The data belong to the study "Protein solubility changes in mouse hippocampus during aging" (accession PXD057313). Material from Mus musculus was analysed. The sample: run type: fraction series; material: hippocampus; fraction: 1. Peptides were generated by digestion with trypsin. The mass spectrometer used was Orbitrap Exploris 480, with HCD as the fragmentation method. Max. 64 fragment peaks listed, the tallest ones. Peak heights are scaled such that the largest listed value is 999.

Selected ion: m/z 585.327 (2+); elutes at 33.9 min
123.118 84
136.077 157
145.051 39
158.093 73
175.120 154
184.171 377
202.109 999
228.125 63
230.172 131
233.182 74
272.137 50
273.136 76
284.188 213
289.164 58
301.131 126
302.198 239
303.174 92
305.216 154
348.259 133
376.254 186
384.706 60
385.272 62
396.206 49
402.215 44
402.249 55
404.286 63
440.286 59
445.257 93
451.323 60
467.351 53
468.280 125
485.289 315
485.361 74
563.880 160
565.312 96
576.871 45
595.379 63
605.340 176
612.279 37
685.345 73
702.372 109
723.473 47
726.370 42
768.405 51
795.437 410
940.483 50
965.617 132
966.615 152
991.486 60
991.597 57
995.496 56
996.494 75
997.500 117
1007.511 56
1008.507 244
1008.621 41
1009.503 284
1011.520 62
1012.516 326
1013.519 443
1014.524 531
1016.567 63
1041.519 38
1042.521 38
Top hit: [+304.2071]-YHYLGGR
Confidence: 0.90
Modifications: a TMTpro tag on the N-terminus; Intensity explained: 16%; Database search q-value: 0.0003; Protein: NAD(P)H-hydrate epimerase (Naxe, Q8K4Z3); Order taken from the database: none
Marked peaks:
y1	175.120
y3	289.164
y4	402.249
y5	565.312
y6	702.372
b1	468.280
b2	605.340
b3	768.405
y1-NH3	158.093
y3-NH3	272.137
y6-NH3	685.345
a1	440.286
immonium Y	136.077
whole tag	305.216